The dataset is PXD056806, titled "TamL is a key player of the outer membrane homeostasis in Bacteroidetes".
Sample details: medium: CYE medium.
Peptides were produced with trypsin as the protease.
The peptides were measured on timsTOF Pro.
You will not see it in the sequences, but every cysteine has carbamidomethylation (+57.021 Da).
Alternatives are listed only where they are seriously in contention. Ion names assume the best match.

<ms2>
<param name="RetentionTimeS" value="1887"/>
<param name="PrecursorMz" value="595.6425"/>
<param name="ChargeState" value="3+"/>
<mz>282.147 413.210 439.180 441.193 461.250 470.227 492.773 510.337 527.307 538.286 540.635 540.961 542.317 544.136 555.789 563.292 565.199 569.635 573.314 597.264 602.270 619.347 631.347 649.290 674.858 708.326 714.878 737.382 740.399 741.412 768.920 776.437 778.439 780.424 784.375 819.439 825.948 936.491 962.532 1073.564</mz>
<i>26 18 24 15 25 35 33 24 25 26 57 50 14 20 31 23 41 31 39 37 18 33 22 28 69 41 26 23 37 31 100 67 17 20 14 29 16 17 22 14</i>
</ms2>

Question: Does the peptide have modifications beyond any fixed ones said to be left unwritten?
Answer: Yes, it bears oxidation on M1.

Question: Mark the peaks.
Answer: y3 +HEK at 413.210, y6 +IHI at 776.437, y8^2+ +HA at 492.773, y9^2+ +V at 542.317, y11^2+ +PG at 619.347, y13^2+ +LE at 740.399, y14^2+ +G at 768.920, y15^2+ +T at 819.439, y12-18^2+ at 674.858, b8-64 at 737.382

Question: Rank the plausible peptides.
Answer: M[+15.9949]TGLEPGVHAIHIHEK
Estimated confidence: confident